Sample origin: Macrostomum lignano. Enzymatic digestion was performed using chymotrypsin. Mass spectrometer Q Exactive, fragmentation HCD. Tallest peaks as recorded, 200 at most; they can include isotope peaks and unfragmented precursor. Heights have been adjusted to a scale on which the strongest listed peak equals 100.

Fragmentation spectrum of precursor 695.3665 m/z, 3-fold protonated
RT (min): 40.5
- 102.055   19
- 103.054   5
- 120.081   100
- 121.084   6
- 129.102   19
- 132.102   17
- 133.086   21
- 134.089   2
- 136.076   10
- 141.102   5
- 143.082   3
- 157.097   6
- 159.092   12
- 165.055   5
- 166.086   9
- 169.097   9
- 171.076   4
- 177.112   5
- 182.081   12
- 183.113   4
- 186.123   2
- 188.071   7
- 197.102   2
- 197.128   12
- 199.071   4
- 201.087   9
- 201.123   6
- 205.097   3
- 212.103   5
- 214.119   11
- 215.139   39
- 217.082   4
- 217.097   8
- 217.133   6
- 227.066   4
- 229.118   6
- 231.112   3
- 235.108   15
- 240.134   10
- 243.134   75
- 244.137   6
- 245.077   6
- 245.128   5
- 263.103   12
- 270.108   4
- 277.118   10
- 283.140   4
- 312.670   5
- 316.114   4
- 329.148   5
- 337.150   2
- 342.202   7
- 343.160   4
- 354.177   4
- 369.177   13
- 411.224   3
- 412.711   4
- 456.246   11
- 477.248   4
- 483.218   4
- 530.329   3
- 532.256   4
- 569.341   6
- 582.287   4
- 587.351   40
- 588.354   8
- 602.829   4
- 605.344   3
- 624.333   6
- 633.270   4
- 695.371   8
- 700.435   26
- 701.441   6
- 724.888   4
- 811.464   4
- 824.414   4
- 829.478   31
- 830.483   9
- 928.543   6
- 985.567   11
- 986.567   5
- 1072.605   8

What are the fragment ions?
102.055 = immonium E; 132.102 = y1+; 215.139 = a2+; 240.134 = int. PAA; 243.134 = b2+; 244.137 = b2+ iso1; 283.140 = int. NPA; 342.202 = b3+; 343.160 = int. EVN; 354.177 = int. NPAA; 369.177 = int. PAAE; 456.246 = b4+; 530.329 = y4+; 569.341 = y5-H2O+; 587.351 = y5+; 588.354 = y5+ iso1; 624.333 = b6+; 695.371 = precursor+++; 700.435 = y6+; 701.441 = y6+ iso1; 811.464 = y7-H2O+; 824.414 = b8+; 829.478 = y7+; 830.483 = y7+ iso1; 928.543 = y8+; 985.567 = y9+; 986.567 = y9+ iso1; 1072.605 = y10+

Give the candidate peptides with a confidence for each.
1) IEVNPAAESTSGVEIGRIEL (prob. 99%)

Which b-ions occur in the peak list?
b2, b3, b4, b6 and b8.

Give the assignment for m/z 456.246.
The peak at m/z 456.246 is assigned to b4+, which represents the first 4 residues (IEVN), charge 1+.

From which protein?
SCO-spondin (BOX15_Mlig000138g1, A0A267FNX5), residues 2641 to 2660; the same sequence is also encoded elsewhere (other genes: 4).

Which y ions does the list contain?
y1, y4, y5, y6, y7, y8, y9 and y10.